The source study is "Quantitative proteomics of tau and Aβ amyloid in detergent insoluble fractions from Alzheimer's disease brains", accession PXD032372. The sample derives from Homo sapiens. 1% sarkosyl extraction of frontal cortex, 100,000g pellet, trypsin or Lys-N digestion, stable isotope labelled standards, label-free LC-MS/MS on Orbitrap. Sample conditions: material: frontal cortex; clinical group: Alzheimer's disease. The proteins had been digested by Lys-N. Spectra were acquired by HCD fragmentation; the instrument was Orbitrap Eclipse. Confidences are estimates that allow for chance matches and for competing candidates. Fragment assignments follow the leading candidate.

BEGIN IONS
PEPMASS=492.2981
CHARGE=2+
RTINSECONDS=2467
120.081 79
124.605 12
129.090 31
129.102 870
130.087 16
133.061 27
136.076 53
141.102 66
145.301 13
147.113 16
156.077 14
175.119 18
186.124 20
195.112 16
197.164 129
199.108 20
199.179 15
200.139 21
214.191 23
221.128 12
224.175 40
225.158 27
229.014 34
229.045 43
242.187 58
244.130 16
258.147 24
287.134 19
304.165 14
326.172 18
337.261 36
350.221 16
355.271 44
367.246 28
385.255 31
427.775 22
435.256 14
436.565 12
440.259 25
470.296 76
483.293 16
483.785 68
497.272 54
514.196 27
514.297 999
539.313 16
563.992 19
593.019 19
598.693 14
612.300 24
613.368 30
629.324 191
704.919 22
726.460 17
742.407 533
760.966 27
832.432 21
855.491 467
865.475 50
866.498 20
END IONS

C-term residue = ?
Glutamate (E).

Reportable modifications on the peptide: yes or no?
None to report.

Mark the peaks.
514.30: y(4)
629.32: y(5)
742.41: y(6)
855.49: y(7)
242.19: b(2)
355.27: b(3)
470.30: b(4)
287.13: y(2)-NH3
497.27: y(4)-NH3
612.30: y(5)-NH3
224.18: b(2)-H2O
225.16: b(2)-NH3
337.26: b(3)-H2O
214.19: a(2)
483.29: precursor-H2O(2+)
483.79: precursor-NH3(2+)
326.17: int LDP
367.25: int PIR

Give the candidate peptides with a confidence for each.
KLLDPIRE (confidence 0.99)

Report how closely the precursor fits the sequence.
Using the theoretical m/z of 492.2978, one obtains an error of +0.5 ppm.

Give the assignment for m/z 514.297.
You are looking at y(4) at m/z 514.297, which corresponds to the last 4 residues (PIRE), charge 1+.